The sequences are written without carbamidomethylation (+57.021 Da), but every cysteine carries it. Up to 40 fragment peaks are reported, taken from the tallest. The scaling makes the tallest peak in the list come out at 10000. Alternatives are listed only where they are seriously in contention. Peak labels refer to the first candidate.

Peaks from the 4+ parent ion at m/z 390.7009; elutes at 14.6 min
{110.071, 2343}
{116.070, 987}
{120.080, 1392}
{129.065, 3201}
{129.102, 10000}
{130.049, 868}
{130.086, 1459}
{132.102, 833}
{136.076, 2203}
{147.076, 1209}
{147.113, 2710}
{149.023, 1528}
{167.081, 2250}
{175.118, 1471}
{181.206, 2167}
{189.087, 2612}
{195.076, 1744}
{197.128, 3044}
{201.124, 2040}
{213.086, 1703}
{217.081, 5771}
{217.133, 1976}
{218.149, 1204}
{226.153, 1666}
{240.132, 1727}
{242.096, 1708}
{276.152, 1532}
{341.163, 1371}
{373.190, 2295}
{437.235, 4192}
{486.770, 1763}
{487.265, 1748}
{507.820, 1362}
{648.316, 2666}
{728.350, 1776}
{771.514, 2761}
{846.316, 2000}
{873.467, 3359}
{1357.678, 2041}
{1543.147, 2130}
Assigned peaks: 129.10: y1-18; 130.09: y1-17; 147.11: y1; 276.15: y2; 437.24: y7(2+); 486.77: y8(2+); 648.32: y5; 873.47: y7
Assignment: EEISEVPKKDEEK (strong)
Calculated monoisotopic mass: 1558.7726 Da; Stretches of unproven order: E1-E5, P7-K8, K9-E11

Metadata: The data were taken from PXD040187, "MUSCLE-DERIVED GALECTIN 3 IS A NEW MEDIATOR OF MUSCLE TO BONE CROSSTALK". Sample origin: Mus musculus. The peptides result from digestion with trypsin. The mass spectrometer used for acquisition was Q Exactive.